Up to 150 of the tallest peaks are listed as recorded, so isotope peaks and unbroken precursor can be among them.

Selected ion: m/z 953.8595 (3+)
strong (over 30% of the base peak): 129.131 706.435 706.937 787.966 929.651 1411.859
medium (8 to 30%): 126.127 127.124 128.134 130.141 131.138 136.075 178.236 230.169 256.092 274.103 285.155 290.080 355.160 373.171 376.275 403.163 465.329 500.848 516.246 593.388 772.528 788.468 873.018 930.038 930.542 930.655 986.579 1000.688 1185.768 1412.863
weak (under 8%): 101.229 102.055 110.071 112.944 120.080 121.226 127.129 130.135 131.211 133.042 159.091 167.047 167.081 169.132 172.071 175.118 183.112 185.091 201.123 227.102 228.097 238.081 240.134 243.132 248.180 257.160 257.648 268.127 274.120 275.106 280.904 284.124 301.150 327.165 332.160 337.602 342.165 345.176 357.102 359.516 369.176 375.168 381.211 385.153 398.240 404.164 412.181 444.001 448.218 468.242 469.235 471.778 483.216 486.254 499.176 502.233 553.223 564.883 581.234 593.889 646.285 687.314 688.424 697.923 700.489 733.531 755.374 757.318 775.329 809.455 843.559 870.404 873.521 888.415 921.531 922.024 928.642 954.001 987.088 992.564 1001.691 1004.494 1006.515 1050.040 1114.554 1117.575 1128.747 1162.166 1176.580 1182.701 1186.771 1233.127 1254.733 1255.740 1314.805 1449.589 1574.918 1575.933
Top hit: DGTVLC[Carbamidomethyl]ELINGLYPEGQAPVK[TMT6plex]K[TMT6plex]
Confidence: 99%
Competing matches: none in contention
Mods: carbamidomethylation on C6, a TMT 6/10/11-plex tag on K21 and a TMT 6/10/11-plex tag on K22; Chemical formula: C122[13C]8H213N29[15N]2O38S; Bonds covered: 17 of 21; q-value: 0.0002; Protein: Transgelin (TAGLN2, A0ABI7XMM5); Protein positions: 126-147; Species: Felis catus; Precursor neutral mass: 2858.557 Da; Order not shown by the fragments: D1-T3, G11-L12, P19-V20
Peak identities: y(1) 376.275, y(2) 733.531, y(4) 929.651, y(4)++ 465.329, y(5) 1000.688, y(5)++ 500.848, y(6) 1128.747, y(7) 1185.768, y(7)++ 593.388, y(8) 1314.805, y(9) 1411.859, y(9)++ 706.435, y(10) 1574.918, y(10)++ 787.966, y(12)++ 873.018, y(13)++ 930.038, y(14)++ 986.579, b(3) 274.103, b(4) 373.171, b(5) 486.254, b(6) 646.285, b(7) 775.329, b(8) 888.415, y(9)-NH3++ 697.923, y(13)-NH3++ 921.531, b(3)-H2O 256.092, b(4)-H2O 355.160, b(5)-H2O 468.242, b(7)-H2O 757.318, b(8)-H2O 870.404, a(4) 345.176, NG internal 172.071, TV-H2O internal 183.112, TV internal 201.123, PE internal 227.102, EL internal 243.132, LC[Carbamidomethyl] internal 274.120, PEG internal 284.124, ING internal 285.155, C[Carbamidomethyl]E internal 290.080, LC[Carbamidomethyl]E-H2O internal 385.153, LING internal 398.240, LC[Carbamidomethyl]E internal 403.163, PEGQ internal 412.181, NGLY internal 448.218, PEGQA internal 483.216, VLC[Carbamidomethyl]E internal 502.233, LC[Carbamidomethyl]EL internal 516.246, immonium E 102.055, immonium C(cam) 133.042, immonium Y 136.075, whole tag 230.169, reporter ion 126.127, reporter ion 127.124, reporter ion 127.129, reporter ion 128.134, reporter ion 129.131, reporter ion 130.135, reporter ion 130.141, reporter ion 131.138, b(3) isotope 275.106, LC[Carbamidomethyl]E internal isotope 404.164, y(7)++ isotope 593.889, y(9)++ isotope 706.937, y(10)++ isotope 788.468, y(12)++ isotope 873.521, y(13)++ isotope 930.542, y(4) isotope 930.655, y(14)++ isotope 987.088, y(5) isotope 1001.691, y(7) isotope 1186.771, y(9) isotope 1412.863, y(10) isotope 1575.933

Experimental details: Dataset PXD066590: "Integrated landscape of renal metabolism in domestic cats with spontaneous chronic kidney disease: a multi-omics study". Sample organism: Felis catus. Sample details: material: kidney cortex. Proteins were subjected to digestion with trypsin. Instrument = Orbitrap Fusion Lumos.